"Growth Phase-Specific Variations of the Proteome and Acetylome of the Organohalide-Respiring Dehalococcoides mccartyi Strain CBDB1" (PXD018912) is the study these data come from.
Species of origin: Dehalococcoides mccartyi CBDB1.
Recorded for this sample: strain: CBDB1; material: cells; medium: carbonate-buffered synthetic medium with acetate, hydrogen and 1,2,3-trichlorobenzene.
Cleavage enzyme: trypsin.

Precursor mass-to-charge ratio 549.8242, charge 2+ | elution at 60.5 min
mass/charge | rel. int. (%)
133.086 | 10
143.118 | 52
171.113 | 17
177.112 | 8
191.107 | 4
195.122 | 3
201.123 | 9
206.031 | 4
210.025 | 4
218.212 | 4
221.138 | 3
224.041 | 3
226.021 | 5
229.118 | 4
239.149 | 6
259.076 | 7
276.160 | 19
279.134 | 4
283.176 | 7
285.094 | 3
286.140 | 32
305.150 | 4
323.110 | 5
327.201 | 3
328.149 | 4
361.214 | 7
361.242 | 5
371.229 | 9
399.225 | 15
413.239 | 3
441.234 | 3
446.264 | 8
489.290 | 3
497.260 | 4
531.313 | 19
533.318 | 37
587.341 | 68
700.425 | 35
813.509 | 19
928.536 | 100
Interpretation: AVDIIPETIK
Assignment confidence: very strong
PTMs: none
Theoretical neutral mass: 1097.6332 Da
Precursor error: +0.6 ppm
Explained intensity: 67%
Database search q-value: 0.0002
Protein: Probable nicotinate-nucleotide pyrophosphorylase [carboxylating] (nadC, A0A916KN84)
Position in protein: 228-237
Taxon: Dehalococcoides mccartyi
Order taken from the database: A1-V2, P6-E7, T8-K10
Peaks accounted for: 143.118 a2, 171.113 b2, 201.123 DI-CO internal, 229.118 DI internal, 286.140 b3, 328.149 PET internal, 361.242 y3, 371.229 a4, 399.225 b4, 441.234 IPET internal, 587.341 y5, 700.425 y6, 813.509 y7, 928.536 y8